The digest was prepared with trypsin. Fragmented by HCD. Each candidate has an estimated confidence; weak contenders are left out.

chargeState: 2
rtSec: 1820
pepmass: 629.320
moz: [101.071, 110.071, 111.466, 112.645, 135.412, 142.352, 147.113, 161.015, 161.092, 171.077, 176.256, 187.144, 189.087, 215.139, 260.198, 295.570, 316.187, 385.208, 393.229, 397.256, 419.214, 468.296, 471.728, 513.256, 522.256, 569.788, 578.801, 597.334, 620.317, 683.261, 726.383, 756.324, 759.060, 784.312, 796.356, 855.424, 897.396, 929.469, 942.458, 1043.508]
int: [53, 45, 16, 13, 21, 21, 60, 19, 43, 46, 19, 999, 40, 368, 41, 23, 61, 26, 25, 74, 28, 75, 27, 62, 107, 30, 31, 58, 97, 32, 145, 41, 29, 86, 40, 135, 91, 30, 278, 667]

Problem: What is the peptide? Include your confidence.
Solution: {"TLTSEEEAHLK": "99%"}

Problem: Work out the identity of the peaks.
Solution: 187.144 [a2], 1043.508 [y9], 215.139 [b2], 942.458 [y8], 726.383 [y6], 855.424 [y7], 522.256 [y9^2], 620.317 [p-H2O^2], 468.296 [y4], 397.256 [y3], 513.256 [y9-H2O^2], 316.187 [b3], 147.113 [y1], 597.334 [y5], 171.077 [internal TS-H2O], 110.071 [imm(H)], 161.092 [internal TS-CO], 260.198 [y2], 189.087 [internal TS], 578.801 [y10^2], 569.788 [y10-H2O^2], 419.214 [y7-H2O^2], 471.728 [y8^2], 385.208 [b4-H2O]

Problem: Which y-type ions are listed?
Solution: y1, y2, y3, y4, y5, y6, y7, y8, y9 and y10.

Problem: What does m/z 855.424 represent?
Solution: The peak at m/z 855.424 is the ion y7, which here means the last 7 residues (EEEAHLK), charge 1+.

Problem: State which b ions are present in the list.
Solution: b2 and b3.